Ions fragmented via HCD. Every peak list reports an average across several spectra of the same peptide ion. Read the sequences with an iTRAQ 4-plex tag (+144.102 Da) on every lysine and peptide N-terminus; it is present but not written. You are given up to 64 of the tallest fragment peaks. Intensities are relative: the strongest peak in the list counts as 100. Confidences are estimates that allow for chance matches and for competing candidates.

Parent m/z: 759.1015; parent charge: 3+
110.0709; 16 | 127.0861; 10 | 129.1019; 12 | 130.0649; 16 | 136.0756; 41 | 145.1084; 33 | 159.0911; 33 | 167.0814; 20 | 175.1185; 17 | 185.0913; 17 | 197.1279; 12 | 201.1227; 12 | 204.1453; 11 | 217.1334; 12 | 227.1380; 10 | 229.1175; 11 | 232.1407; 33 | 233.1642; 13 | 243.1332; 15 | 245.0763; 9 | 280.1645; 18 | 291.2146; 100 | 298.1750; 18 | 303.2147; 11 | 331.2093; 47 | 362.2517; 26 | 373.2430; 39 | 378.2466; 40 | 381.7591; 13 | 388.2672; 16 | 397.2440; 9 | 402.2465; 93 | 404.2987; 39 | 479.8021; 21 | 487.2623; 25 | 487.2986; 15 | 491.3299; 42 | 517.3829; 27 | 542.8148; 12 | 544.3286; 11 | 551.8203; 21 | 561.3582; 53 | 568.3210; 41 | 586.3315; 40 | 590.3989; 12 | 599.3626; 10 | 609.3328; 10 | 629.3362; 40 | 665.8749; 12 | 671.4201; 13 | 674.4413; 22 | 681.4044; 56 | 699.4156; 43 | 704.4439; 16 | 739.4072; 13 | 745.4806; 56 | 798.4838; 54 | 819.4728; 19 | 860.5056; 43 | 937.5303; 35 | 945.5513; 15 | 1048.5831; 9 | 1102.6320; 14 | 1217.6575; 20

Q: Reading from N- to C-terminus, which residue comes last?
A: Residue: arginine (R).

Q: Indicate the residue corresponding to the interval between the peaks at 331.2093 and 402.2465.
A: A difference of 71.0372 is observed; it matches alanine (A), residue mass 71.0371.

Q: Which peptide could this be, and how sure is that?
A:
1. SVAPSIVFIDEIDAIGGKR: 99%

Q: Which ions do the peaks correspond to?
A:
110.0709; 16 [?] | 127.0861; 10 [?] | 129.1019; 12 [?] | 130.0649; 16 [?] | 136.0756; 41 [?] | 145.1084; 33 [tag ion] | 159.0911; 33 [?] | 167.0814; 20 [internal PS-H2O] | 175.1185; 17 [y1] | 185.0913; 17 [internal PS] | 197.1279; 12 [?] | 201.1227; 12 [internal SI] | 204.1453; 11 [a1] | 217.1334; 12 [?] | 227.1380; 10 [?] | 229.1175; 11 [internal ID] | 232.1407; 33 [b1] | 233.1642; 13 [?] | 243.1332; 15 [internal EI] | 245.0763; 9 [internal DE] | 280.1645; 18 [internal PSI-H2O] | 291.2146; 100 [?] | 298.1750; 18 [internal PSI] | 303.2147; 11 [a2] | 331.2093; 47 [b2] | 362.2517; 26 [?] | 373.2430; 39 [y6++] | 378.2466; 40 [?] | 381.7591; 13 [?] | 388.2672; 16 [?] | 397.2440; 9 [internal PSIV] | 402.2465; 93 [b3] | 404.2987; 39 [?] | 479.8021; 21 [?] | 487.2623; 25 [?] | 487.2986; 15 [y8++] | 491.3299; 42 [?] | 517.3829; 27 [?] | 542.8148; 12 [y9-H2O++] | 544.3286; 11 [y4-NH3] | 551.8203; 21 [y9++] | 561.3582; 53 [y4] | 568.3210; 41 [b5-H2O] | 586.3315; 40 [b5] | 590.3989; 12 [?] | 599.3626; 10 [?] | 609.3328; 10 [y10++] | 629.3362; 40 [?] | 665.8749; 12 [y11++] | 671.4201; 13 [a6] | 674.4413; 22 [y5] | 681.4044; 56 [b6-H2O] | 699.4156; 43 [b6] | 704.4439; 16 [?] | 739.4072; 13 [y12++] | 745.4806; 56 [y6] | 798.4838; 54 [b7] | 819.4728; 19 [?] | 860.5056; 43 [y7] | 937.5303; 35 [y16++] | 945.5513; 15 [b8] | 1048.5831; 9 [?] | 1102.6320; 14 [y9] | 1217.6575; 20 [y10]

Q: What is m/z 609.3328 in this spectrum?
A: m/z 609.3328 is y10++: the last 10 residues (DEIDAIGGKR), charge 2+.

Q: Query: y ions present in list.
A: y1, y4, y5, y6, y7, y8, y9, y10, y11, y12 and y16.

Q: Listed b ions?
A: b1, b2, b3, b5, b6, b7 and b8.